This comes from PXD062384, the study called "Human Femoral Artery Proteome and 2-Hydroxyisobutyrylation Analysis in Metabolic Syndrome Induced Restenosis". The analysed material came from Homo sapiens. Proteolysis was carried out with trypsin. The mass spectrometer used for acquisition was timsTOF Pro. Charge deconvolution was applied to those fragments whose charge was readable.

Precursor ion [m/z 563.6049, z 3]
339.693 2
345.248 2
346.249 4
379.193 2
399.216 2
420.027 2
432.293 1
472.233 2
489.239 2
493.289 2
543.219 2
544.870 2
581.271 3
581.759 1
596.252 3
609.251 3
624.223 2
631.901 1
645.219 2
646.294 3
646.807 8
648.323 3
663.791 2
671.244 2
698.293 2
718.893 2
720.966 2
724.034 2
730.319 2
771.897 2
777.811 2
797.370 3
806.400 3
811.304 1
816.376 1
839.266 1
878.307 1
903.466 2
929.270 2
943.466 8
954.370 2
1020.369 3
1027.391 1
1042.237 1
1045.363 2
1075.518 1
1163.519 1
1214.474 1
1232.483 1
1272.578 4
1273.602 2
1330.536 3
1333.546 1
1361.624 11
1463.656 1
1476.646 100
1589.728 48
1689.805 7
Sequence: VLDAESMHDC[Carbamidomethyl]VSVVK - 99%
Elemental formula: C70H117N19O25S2; Backbone bonds with an ion: 8 of 14; Organism: Homo sapiens; Measured neutral mass: 1687.793 Da; Order not shown by the fragments: S6-M7, D9-S12, V13-K15
Peak assignments: 1476.65 is y13, 1589.73 is y14, 1361.62 is y12, 943.47 is y8, 1272.58 is y11-H2O, 581.27 is y10^2, 806.40 is y7, 472.23 is y8^2, 399.22 is b4, 730.32 is y13-NH3^2, 345.25 is y3